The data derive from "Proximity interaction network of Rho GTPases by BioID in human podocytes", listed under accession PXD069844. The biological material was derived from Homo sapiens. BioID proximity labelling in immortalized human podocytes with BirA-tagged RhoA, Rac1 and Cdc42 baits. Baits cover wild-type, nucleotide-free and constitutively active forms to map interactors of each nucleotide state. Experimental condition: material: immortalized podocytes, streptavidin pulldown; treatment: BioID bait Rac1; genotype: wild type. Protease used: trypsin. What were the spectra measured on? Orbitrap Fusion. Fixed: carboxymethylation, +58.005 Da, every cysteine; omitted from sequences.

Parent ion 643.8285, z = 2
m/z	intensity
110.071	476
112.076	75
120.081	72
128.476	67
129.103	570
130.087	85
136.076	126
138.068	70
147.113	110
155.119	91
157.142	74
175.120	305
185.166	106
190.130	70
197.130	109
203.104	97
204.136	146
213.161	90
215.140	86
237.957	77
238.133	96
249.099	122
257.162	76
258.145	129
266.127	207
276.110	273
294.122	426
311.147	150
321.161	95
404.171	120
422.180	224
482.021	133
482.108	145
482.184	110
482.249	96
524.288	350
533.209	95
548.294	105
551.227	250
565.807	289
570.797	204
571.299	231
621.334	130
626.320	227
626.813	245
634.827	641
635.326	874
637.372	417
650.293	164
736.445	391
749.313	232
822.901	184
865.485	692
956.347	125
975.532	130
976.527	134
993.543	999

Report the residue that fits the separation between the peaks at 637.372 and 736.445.
For a gap of 99.073, the match is valine (V), with residue mass 99.068.

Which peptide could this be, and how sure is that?
(+27.99)-QHQEVISVYR
Estimated probability: 0.90

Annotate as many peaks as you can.
- 993.543: y8+
- 635.326: precursor-NH3++
- 865.485: y7+
- 634.827: precursor-H2O++
- 110.071: imm. H
- 294.122: b2+
- 637.372: y5+
- 736.445: y6+
- 524.288: y4+
- 175.120: y1+
- 565.807: y9++
- 276.110: b2-H2O+
- 551.227: b4+
- 422.180: b3+
- 266.127: a2+
- 650.293: b5+
- 976.527: y8-NH3+
- 975.532: y8-H2O+
- 136.076: imm. Y
- 404.171: b3-H2O+
- 185.166: VI-CO internal
- 533.209: b4-H2O+
- 321.161: y2-NH3+
- 213.161: VI internal

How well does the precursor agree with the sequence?
Expected m/z 643.8280; deviation +0.7 ppm.

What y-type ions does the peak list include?
y1, y4, y5, y6, y7, y8 and y9.